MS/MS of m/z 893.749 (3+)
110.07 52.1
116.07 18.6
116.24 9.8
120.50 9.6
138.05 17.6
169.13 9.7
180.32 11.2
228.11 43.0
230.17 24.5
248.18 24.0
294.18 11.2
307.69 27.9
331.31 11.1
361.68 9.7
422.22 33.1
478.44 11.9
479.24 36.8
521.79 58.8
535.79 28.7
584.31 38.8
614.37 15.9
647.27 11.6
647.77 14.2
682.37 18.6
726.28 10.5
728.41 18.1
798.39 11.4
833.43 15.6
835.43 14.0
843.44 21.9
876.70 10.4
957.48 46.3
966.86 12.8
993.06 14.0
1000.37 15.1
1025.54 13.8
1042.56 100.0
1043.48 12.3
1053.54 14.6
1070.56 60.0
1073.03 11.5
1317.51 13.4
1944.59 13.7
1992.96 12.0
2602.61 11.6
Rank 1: [+229.1629]-RLNDN[+0.9840]GGLPPVSVDTEESHDSNP [0.50]; alternatively [+229.1629]-RLN[+0.9840]DNGGLPPVSVDTEESHDSNP [0.40]
Protein's organism: Mus musculus
Neutral mass: 2678.225 Da
Annotated peaks (top candidate):
110.07	imm(H)
116.07	y1
230.17	tag ion
294.18	internal-PPV
422.22	b5^2
479.24	b7^2
535.79	b8^2
584.31	b9^2
682.37	b11^2
728.41	b4
843.44	b5
957.48	b7
1042.56	a8
1053.54	b8-NH3
1070.56	b8

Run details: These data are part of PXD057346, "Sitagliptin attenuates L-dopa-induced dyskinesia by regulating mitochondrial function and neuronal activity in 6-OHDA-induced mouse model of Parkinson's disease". Species: Mus musculus. Sample conditions: run type: fraction series; material: striatum; mixed conditions: vehicle + L-dopa and sitagliptin + L-dopa; fraction: fraction 05. Protease for the digest: trypsin. The instrument in this experiment was Orbitrap Exploris 240; ions were fragmented by HCD.